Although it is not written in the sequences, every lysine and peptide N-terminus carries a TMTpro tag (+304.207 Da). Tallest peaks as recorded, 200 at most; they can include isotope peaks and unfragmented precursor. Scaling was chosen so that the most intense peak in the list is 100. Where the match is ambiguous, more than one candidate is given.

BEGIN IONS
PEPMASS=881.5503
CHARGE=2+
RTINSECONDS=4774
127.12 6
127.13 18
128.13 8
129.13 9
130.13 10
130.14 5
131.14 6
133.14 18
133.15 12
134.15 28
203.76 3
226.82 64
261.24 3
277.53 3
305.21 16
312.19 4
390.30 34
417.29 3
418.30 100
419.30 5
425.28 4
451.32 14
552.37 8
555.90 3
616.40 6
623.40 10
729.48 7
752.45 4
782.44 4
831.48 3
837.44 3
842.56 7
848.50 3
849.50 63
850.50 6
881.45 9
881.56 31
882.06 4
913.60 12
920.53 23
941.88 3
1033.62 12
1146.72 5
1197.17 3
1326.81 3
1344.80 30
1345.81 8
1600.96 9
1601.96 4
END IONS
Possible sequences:
* IPTILAPEATK (confident, 99%)
Elemental formula: C69[13C]14H142N14[15N]4O22 | Bonds covered: 9 of 10 | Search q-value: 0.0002 | Protein: CheW2 protein (cheW2, Q6MJF0) | Position in protein: 442-452 | Organism: Bdellovibrio bacteriovorus | Order not fixed by the main ion series: P2-T3
Annotated peaks: reporter (127.12); reporter (127.13); reporter (128.13); reporter (129.13); reporter (130.13); reporter (130.14); reporter (131.14); reporter (133.14); reporter (133.15); reporter (134.15); whole tag (305.21); internal-PTI (312.19); a1 (390.30); b1 (418.30); b1+i (419.30); internal-PTIL (425.28); y1 (451.32); y2 (552.37); b3 (616.40); y3 (623.40); b4 (729.48); y4 (752.45); y5-18 (831.48); b5 (842.56); y5 (849.50); y5+i (850.50); prec^2 (881.56); prec^2+i (882.06); b6 (913.60); y6 (920.53); y7 (1033.62); y10 (1344.80); y10+i (1345.81)

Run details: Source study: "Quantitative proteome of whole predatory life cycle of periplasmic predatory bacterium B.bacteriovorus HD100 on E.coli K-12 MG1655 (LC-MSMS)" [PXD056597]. Biological source: Bdellovibrio bacteriovorus HD100. Experimental condition: strain: HD100 and K-12 MG1655; material: cell pellet; genotype: wild type; medium: Ca/HEPES buffer. Enzyme used for proteolysis: trypsin. Acquisition was done on Orbitrap Fusion Lumos.